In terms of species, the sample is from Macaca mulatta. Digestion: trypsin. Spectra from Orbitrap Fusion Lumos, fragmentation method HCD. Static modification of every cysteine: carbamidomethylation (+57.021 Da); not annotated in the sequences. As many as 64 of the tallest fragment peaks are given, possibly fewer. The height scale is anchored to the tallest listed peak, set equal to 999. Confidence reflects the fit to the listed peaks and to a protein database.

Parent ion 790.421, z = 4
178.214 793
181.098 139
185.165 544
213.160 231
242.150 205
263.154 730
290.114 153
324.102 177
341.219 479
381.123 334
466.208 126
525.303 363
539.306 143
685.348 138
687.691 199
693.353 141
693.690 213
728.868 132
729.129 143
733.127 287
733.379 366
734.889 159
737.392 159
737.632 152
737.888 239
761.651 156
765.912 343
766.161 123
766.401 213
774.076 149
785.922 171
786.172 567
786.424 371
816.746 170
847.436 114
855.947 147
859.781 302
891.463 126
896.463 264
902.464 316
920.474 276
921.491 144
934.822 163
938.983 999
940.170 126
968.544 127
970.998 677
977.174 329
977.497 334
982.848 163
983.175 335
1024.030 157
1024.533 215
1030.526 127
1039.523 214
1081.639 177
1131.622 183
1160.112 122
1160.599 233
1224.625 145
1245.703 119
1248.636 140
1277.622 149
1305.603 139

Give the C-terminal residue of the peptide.
Arginine [R].

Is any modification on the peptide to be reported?
No, nothing to report.

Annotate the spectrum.
y4 (525.303); y4(2+) (263.154); y9(2+) (539.306); y11(2+) (685.348); y12(2+) (734.889); y14(2+) (855.947); y15(2+) (920.474); y16(2+) (970.998); y17(2+) (1039.523); y17(3+) (693.353); y20(2+) (1160.112); y21(2+) (1224.625); y21(3+) (816.746); y23(3+) (902.464); y24(3+) (940.170); y25(3+) (982.848); b2 (213.160); b3 (341.219); b9 (968.544); b10 (1081.639); y14-NH3(2+) (847.436); y17-H2O(2+) (1030.526); a2 (185.165); prec-H2O(4+) (785.922); prec-NH3(4+) (786.172); internal LQ (242.150); y17(3+) 13C (693.690); prec-NH3(4+) 13C (786.424); y25(3+) 13C (983.175)

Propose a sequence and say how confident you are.
1) VLQIEKEGAIHTEELVYELNPLDHRGR | secure